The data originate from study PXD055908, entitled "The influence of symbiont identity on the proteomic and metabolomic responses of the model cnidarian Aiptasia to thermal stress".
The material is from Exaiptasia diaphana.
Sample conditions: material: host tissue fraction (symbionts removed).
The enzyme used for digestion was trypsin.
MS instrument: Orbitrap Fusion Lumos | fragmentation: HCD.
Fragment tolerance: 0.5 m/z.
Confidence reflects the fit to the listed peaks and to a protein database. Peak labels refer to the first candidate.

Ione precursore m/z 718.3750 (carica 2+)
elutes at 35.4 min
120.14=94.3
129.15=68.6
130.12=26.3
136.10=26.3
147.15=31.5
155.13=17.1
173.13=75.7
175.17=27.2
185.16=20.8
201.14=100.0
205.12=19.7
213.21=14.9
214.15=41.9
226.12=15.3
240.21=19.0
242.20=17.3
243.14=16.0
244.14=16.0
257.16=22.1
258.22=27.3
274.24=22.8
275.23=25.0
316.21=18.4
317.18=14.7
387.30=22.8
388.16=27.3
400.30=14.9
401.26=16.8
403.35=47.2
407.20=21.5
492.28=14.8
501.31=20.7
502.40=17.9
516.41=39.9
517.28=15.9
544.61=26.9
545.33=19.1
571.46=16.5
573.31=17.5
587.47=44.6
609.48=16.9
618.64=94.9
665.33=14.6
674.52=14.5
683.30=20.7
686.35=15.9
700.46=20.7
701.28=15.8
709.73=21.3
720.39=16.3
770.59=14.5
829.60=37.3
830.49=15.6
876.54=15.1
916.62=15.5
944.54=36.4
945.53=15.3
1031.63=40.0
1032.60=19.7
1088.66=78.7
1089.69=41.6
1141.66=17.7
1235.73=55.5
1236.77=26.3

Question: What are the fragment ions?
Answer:
| m/z | ion |
|---|---|
| 147.15 | y(1) +K |
| 275.23 | y(2) +Q |
| 403.35 | y(3) +K |
| 516.41 | y(4) +L |
| 587.47 | y(5) +A |
| 829.60 | y(7) +LE |
| 944.54 | y(8) +D |
| 1031.63 | y(9) +S |
| 1088.66 | y(10) +G |
| 1235.73 | y(11) +F |
| 618.64 | y(11)++ |
| 201.14 | b(2) +AE |
| 492.28 | b(5) +FGS |
| 720.39 | b(7) +DL |
| 129.15 | y(1)-H2O |
| 257.16 | y(2)-H2O |
| 258.22 | y(2)-NH3 |
| 387.30 | b(4)-H2O |
| 173.13 | a(2) |
| 120.14 | imm(F) |
| 517.28 | y(4) iso1 |
| 830.49 | y(7) iso1 |
| 945.53 | y(8) iso1 |
| 1032.60 | y(9) iso1 |
| 1089.69 | y(10) iso1 |
| 1236.77 | y(11) iso1 |

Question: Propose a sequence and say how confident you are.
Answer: AEFGSDLEALKQK
Reliability: 0.99

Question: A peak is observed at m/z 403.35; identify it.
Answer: That peak, m/z 403.35, is y(3): the last 3 residues (KQK), charge 1+.

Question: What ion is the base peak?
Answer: Identity of m/z 201.14: b(2) - the first 2 residues (AE), charge 1+.

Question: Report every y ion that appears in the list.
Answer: y1, y2, y3, y4, y5, y7, y8, y9, y10 and y11.

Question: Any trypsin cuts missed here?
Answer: 1, namely after K11.